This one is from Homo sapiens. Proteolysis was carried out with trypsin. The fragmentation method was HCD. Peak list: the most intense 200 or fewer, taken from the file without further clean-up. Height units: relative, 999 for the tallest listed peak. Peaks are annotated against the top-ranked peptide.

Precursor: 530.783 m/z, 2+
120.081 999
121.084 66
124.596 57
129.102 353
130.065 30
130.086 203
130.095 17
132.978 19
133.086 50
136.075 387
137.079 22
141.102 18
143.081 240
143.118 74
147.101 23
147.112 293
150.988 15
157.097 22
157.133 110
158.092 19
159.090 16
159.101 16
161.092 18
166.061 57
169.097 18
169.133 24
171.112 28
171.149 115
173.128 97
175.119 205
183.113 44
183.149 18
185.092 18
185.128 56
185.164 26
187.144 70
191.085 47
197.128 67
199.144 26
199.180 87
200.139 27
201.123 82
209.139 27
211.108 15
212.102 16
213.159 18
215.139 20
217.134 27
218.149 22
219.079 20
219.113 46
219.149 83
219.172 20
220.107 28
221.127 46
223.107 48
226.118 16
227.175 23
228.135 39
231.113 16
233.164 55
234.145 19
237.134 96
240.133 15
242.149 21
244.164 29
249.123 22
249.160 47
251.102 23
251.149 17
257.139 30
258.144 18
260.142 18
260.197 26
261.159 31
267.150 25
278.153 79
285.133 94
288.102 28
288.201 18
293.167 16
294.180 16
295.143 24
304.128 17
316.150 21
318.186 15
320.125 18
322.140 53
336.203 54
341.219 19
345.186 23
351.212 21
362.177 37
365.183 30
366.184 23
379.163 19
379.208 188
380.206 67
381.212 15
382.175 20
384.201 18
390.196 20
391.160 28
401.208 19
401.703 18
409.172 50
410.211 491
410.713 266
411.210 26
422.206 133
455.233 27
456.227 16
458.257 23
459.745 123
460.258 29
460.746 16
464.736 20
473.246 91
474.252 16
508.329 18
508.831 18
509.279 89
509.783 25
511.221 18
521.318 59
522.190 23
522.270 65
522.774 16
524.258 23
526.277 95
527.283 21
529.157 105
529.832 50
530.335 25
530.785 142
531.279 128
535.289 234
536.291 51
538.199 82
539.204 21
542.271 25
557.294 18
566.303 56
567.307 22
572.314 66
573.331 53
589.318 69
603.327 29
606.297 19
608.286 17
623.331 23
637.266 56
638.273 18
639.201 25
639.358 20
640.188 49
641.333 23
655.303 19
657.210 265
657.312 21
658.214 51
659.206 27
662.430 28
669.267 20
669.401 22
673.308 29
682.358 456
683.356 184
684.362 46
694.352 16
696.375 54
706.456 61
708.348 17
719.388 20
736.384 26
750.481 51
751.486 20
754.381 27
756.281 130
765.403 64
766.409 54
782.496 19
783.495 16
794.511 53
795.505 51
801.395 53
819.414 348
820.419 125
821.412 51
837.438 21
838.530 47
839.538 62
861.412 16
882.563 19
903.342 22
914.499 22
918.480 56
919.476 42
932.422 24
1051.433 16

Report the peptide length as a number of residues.
Peptide length = 9 residues.

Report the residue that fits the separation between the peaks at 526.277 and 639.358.
The separation is 113.081, consistent with leucine or isoleucine (L/I) at residue mass 113.084.

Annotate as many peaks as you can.
y1 +K (147.11), y2 +M (278.15), y3 +S (365.18), y4 +G (422.21), y5 +L (535.29), y6 +F (682.36), y7 +H (819.41), y7²⁺ (410.21), y8 +V (918.48), y8²⁺ (459.75), b1 +[Carbamyl]-V (143.08), b2 +V (242.15), b3 +H (379.21), b4 +F (526.28), b5 +L (639.36), b6 +G (696.38), y1-H2O (129.10), y1-NH3 (130.09), y2-H2O (260.14), y7-H2O²⁺ (401.21), b7-H2O (765.40), a3 (351.21), p-NH3²⁺ (522.27), p²⁺ (530.79), int. LG-CO (143.12), int. LG (171.11), int. SM-CO (191.09), int. VH-CO (209.14), int. SM (219.08), int. FL-CO (233.16), int. VH (237.13), int. LGS-H2O (240.13), int. HF-CO (257.14), int. LGS (258.14), int. FL (261.16), int. HF (285.13), int. VHF (384.20), Imm-F (120.08), Imm-F+i (121.08), y7²⁺+i (410.71), p-NH3²⁺+i (522.77), b4+i (527.28), y5+i (536.29), y6+i (683.36), y6+2i (684.36), b7-H2O+i (766.41), y7+i (820.42), y8+i (919.48)

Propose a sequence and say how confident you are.
[Carbamyl]-VVHFLGSMK (99%)

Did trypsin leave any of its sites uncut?
The peptide contains none.

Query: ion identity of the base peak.
The ion observed at m/z 120.081 is Imm-F. It represents the immonium ion of phenylalanine.